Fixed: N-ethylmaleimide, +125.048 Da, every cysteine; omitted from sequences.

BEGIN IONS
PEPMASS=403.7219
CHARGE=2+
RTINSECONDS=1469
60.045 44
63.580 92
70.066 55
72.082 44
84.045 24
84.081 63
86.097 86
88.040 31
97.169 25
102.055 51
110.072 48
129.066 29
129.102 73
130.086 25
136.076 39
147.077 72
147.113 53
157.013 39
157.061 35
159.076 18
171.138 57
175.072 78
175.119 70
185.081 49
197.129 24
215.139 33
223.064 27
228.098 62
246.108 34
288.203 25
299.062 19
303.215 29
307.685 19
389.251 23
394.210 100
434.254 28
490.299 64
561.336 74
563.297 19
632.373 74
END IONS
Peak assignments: y1 +R (175.119), y3 +LT (389.251), y4 +T (490.299), y5 +A (561.336), y6 +A (632.373), b2 +SS (175.072), b3 +A (246.108), y6-H2O^2+ (307.685), b2-H2O (157.061), b3-H2O (228.098), a1 (60.045), a2 (147.077), immonium L/I (86.097)
Ranked matches: {"SSAATLTR": "99%"}
Elemental formula: C32H59N11O13; Explained intensity: 40%; Backbone bonds with an ion: 5 of 7; Precursor neutral mass: 805.429 Da

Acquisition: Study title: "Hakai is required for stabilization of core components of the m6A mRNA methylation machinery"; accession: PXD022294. Sampled organism(s): Drosophila melanogaster. Recorded for this sample: strain: S2R+; material: cells; genotype: control knockdown (lacZ dsRNA). The protein sample was treated with trypsin for digestion. Instrument used: Q Exactive Plus. Fragmentation used: HCD.